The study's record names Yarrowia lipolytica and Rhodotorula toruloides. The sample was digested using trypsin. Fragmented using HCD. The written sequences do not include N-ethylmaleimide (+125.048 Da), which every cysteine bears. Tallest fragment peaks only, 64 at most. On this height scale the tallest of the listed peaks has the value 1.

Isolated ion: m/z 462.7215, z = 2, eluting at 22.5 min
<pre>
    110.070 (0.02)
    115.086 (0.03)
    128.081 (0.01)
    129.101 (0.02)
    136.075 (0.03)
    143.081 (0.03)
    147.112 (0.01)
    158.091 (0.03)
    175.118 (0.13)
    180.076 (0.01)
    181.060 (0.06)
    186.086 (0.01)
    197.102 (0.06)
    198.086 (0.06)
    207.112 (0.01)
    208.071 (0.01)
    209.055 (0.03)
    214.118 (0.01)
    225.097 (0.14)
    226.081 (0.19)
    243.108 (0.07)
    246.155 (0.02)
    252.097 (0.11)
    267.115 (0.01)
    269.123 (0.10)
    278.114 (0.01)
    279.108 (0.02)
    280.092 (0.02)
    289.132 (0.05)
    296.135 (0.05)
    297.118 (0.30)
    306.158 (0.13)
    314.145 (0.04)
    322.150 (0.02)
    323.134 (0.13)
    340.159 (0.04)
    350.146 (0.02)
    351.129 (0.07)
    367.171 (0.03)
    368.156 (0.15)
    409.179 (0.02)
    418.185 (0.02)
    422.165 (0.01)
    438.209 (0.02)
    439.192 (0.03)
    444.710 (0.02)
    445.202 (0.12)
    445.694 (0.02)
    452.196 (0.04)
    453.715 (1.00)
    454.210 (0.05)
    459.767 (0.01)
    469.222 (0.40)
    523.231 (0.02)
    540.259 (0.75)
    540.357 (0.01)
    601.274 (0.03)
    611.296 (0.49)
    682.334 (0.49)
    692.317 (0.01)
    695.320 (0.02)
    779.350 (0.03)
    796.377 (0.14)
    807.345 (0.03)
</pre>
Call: QNAAAYMR
Confidence: 99%
Mods: none
Theoretical neutral mass: 923.4283 Da
Intensity explained: 81%
Bond coverage: 7 of 7
Residues the ladder does not order: none
Peak assignments: 175.118 [y1], 306.158 [y2], 469.222 [y3], 540.259 [y4], 611.296 [y5], 682.334 [y6], 796.377 [y7], 243.108 [b2], 314.145 [b3], 158.091 [y1-17], 289.132 [y2-17], 452.196 [y3-17], 523.231 [y4-17], 779.350 [y7-17], 225.097 [b2-18], 226.081 [b2-17], 296.135 [b3-18], 297.118 [b3-17], 367.171 [b4-18], 368.156 [b4-17], 438.209 [b5-18], 439.192 [b5-17], 601.274 [b6-18], 453.715 [p-18^2+], 454.210 [p-17^2+], 115.086 [int(AA-28)], 143.081 [int(AA)], 186.086 [int(NA)], 214.118 [int(AAA)], 136.075 [imm Y]